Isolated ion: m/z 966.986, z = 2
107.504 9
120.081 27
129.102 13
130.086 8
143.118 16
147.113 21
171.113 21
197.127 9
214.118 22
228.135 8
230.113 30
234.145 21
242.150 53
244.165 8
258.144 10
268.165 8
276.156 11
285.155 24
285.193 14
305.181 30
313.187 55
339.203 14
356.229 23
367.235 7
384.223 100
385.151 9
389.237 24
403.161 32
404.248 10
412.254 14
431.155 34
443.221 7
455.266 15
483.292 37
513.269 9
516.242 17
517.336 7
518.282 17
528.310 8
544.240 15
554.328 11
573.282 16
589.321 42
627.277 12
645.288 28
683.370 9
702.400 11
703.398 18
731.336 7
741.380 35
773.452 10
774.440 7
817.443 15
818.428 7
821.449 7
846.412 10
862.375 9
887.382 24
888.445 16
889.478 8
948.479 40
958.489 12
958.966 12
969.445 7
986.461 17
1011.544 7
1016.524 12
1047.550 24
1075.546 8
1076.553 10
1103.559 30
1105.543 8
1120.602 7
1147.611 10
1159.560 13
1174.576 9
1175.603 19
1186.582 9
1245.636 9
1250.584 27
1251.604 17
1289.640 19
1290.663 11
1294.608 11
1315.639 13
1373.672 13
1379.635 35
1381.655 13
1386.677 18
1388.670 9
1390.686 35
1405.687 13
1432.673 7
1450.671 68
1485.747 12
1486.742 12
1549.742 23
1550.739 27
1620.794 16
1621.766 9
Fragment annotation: 147.113 (y1), 276.156 (y2), 389.237 (y3), 518.282 (y4), 589.321 (y5), 702.400 (y6), 1016.524 (y9), 1103.559 (y10), 1250.584 (y11), 1379.635 (y12), 1450.671 (y13), 1549.742 (y14), 846.412 (y16++), 171.113 (b2), 242.150 (b3), 313.187 (b4), 384.223 (b5), 483.292 (b6), 554.328 (b7), 683.370 (b8), 129.102 (y1-H2O), 130.086 (y1-NH3), 258.144 (y2-H2O), 1315.639 (y12-CH4SO), 1386.677 (y13-CH4SO), 1432.673 (y13-H2O), 1485.747 (y14-CH4SO), 143.118 (a2), 285.193 (a4), 356.229 (a5), 214.118 (int AAA), 1486.742 (y14-CH4SO M+1), 1550.739 (y14 M+1)
Proposed peptide: AVAAAVAEM(+15.99)SQDAIAELEK - near certain
Modifications: oxidation on M9
Molecular formula: C81H137N21O31S
Calculated mass: 1931.9510 Da
Backbone bonds with an ion: 15 of 18
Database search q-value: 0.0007
Protein: Isoleucine--tRNA ligase (ileS, A0AAQ0RUA5)
Position in protein: 989-1007
Protein's organism: Bacteroides intestinalis
Precursor neutral mass: 1931.957 Da

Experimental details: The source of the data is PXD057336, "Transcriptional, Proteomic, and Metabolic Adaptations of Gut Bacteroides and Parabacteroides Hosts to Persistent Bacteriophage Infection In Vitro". Peptides were produced with trypsin as the protease. Tandem mass spectra were obtained on Orbitrap Exploris 480 by means of HCD fragmentation.